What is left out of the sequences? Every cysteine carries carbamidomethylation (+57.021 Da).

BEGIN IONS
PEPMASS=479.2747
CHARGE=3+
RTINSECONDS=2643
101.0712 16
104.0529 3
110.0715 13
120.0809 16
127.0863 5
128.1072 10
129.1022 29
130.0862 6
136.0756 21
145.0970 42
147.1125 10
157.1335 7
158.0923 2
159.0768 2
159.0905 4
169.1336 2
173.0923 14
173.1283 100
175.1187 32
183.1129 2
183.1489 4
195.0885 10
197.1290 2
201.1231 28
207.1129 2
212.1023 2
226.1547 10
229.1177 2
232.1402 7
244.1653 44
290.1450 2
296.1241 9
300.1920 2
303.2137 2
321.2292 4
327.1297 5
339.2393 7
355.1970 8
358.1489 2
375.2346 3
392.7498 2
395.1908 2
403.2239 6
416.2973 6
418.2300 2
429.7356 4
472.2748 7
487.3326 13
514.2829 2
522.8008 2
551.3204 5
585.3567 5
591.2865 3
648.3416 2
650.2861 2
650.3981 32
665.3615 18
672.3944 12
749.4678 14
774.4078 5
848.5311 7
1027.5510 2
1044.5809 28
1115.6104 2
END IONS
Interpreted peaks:
147.1125  y1
244.1653  y2
472.2748  y4
585.3567  y5
672.3944  y6
226.1547  b2
339.2393  b3
551.3204  b5
665.3615  b6
129.1022  y1-H2O
130.0862  y1-NH3
355.1970  y3-H2O
321.2292  b3-H2O
648.3416  b6-NH3
300.1920  internal-VSI
327.1297  internal-PDN
Best candidate: KPLPDNVSIVEPK
Certainty: secure, 99%
Elemental formula: C65H110N16O20 | Calculated monoisotopic mass: 1434.8082 Da | Intensity explained: 26% | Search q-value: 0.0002 | Source protein: 40S ribosomal protein S3 (DPMN_117223, A0A9D4KPG3) | Protein positions: 202-214 | Taxon: Dreissena polymorpha | Stretches of unproven order: K1-P2, P4-D5, V10-E11

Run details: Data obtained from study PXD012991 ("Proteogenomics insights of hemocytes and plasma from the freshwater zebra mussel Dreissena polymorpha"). The specimen is from Dreissena polymorpha. The protein sample was treated with trypsin for digestion. Run on Q Exactive.